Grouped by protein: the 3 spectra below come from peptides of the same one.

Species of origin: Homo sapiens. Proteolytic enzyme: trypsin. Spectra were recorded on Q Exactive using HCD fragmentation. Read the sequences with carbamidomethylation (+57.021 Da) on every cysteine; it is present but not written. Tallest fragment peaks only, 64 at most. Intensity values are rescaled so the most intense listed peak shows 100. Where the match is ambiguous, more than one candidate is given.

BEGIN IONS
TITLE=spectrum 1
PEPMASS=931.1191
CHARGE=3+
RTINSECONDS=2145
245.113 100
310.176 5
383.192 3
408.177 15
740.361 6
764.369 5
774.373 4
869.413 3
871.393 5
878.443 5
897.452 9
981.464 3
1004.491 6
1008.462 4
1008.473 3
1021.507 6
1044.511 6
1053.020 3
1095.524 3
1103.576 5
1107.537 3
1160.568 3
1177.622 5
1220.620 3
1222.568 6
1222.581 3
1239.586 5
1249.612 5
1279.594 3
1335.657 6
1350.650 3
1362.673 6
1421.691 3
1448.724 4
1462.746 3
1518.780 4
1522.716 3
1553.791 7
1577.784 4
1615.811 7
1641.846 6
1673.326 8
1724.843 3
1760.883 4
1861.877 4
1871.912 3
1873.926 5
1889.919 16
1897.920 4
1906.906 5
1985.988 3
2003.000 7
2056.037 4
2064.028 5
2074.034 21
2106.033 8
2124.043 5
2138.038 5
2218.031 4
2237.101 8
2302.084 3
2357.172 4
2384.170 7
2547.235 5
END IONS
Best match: EGIHAQQKEPMIGVNQELAYFYPE (very high)
Labelled peaks:
* 245.113 = y2
* 408.177 = y3
* 764.369 = b7
* 1021.507 = b9
* 1362.673 = b12
* 1518.780 = b14
* 1760.883 = b16
* 1871.912 = b17-H2O
* 1889.919 = b17
* 1985.988 = b18-NH3
* 2003.000 = b18
* 2056.037 = b19-H2O
* 2074.034 = b19
* 2138.038 = y18-H2O
* 2237.101 = b20
* 2384.170 = b21
* 2547.235 = b22

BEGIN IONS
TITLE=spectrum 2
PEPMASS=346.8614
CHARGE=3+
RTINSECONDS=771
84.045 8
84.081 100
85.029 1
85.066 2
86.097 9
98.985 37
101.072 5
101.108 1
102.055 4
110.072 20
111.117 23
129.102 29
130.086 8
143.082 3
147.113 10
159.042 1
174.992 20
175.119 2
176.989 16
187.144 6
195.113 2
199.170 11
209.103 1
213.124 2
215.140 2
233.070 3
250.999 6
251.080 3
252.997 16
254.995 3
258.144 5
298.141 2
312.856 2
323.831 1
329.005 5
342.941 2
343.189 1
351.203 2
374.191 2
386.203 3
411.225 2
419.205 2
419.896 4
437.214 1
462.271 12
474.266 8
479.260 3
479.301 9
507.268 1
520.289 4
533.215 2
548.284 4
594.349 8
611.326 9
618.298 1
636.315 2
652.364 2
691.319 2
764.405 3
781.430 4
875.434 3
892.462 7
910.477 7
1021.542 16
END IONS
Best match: KEGIHAQQK (very high)
Labelled peaks:
* 84.045 = imm E-H2O
* 84.081 = imm K-NH3
* 86.097 = imm L/I
* 101.072 = imm Q
* 101.108 = a1
* 102.055 = imm E
* 110.072 = imm H
* 129.102 = y1-H2O
* 130.086 = y1-NH3
* 147.113 = y1
* 258.144 = b2
* 298.141 = b3-NH3
* 374.191 = b7-NH3 2+
* 386.203 = y3-NH3
* 411.225 = b4-NH3
* 437.214 = int EGIH
* 474.266 = y4
* 548.284 = b5-NH3
* 611.326 = y5
* 764.405 = b7
* 781.430 = y7
* 875.434 = b8-NH3
* 892.462 = b8
* 910.477 = y8

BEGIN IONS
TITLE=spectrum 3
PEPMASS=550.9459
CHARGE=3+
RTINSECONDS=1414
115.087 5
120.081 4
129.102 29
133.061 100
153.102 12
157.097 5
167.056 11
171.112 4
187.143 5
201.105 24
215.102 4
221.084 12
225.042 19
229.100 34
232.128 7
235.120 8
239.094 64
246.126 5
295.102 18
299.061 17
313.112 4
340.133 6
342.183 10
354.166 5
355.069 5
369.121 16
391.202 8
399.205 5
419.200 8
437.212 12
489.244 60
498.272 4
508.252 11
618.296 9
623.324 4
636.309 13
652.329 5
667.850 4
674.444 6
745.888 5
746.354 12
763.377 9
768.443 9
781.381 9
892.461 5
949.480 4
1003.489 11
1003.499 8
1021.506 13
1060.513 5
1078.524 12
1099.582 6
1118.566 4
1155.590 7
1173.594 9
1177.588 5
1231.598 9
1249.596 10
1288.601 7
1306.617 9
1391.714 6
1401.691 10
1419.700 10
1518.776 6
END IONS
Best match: EGIHAQQKEPMIGVN (very high)
Labelled peaks:
* 133.061 = y1
* 215.102 = y2-NH3
* 232.128 = y2
* 342.183 = int PMI
* 399.205 = int PMIG
* 419.200 = b4-H2O
* 437.212 = b4
* 498.272 = int PMIGV
* 508.252 = b5
* 618.296 = b6-H2O
* 636.309 = b6
* 746.354 = b7-H2O
* 892.461 = b8
* 1003.499 = b9-H2O
* 1021.506 = b9
* 1118.566 = b10
* 1231.598 = b11-H2O
* 1249.596 = b11
* 1391.714 = a13
* 1401.691 = b13-H2O
* 1419.700 = b13
* 1518.776 = b14

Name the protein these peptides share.
Alpha-S1-casein (CSN1S1, P02662, Bos taurus).

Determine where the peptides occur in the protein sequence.
KEGIHAQQK (139-147), EGIHAQQKEPMIGVN (140-154), EGIHAQQKEPMIGVNQELAYFYPE (140-163).

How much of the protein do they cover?
The protein has 214 residues and they cover 25 of them (12%).